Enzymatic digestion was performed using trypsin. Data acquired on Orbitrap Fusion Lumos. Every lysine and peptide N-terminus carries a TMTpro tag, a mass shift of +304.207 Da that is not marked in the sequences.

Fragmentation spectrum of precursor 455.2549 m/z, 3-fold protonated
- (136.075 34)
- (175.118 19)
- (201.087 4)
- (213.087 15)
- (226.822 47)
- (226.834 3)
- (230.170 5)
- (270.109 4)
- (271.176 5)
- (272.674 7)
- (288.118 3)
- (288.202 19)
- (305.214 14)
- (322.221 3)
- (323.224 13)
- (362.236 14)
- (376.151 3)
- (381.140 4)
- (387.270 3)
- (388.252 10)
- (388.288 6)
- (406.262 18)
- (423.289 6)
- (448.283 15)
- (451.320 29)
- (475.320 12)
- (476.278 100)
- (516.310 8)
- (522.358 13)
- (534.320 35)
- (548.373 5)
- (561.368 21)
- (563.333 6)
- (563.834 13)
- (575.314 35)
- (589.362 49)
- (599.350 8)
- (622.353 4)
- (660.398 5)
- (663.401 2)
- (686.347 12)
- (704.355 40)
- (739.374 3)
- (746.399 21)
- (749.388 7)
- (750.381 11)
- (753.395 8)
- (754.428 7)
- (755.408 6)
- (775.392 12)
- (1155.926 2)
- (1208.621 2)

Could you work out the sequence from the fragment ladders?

The precursor ion at m/z 455.2549 carries charge 3+, so its neutral mass is 1362.743 Da.

For the y series, read from the C-terminus and start from water plus a proton (19.018):
y1 175.118: +156.100 = R
y2 288.202: +113.084 = L/I
y 575.314: +287.112 = tentatively T + W, order unknown
y 704.355: +129.041 = E
y 775.392: +71.037 = A
Step from the final y ion to the whole peptide (MH+): 588.36 = tentatively Q + R, after taking off the terminal +304.21, order unknown

Reading the b ions from the N-terminus, with a proton (1.007) as the start:
b1 362.236: +361.229 = G with the terminal +304.21
b2 476.278: +114.042 = N
b3 589.362: +113.084 = L/I
b4 660.398: +71.036 = A

So far the sequence reads GNLAE[287.112 Da]LR, with masses in place of the unread parts. Mass does not tell L from I, so L stands for either.

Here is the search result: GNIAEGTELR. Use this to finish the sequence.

287.112: GTE, 287.112 by calculation
The peptide's calculated mass is 1362.743 Da.

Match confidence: 0.99
Marked peaks: 175.118: y1, 288.202: y2, 575.314: y5, 704.355: y6, 775.392: y7, 362.236: b1, 476.278: b2, 589.362: b3, 660.398: b4, 271.176: y2-17, 686.347: y6-18, 448.283: a2, 561.368: a3, 201.087: AE internal, 270.109: EGT-18 internal, 288.118: EGT internal, 305.214: cleaved tag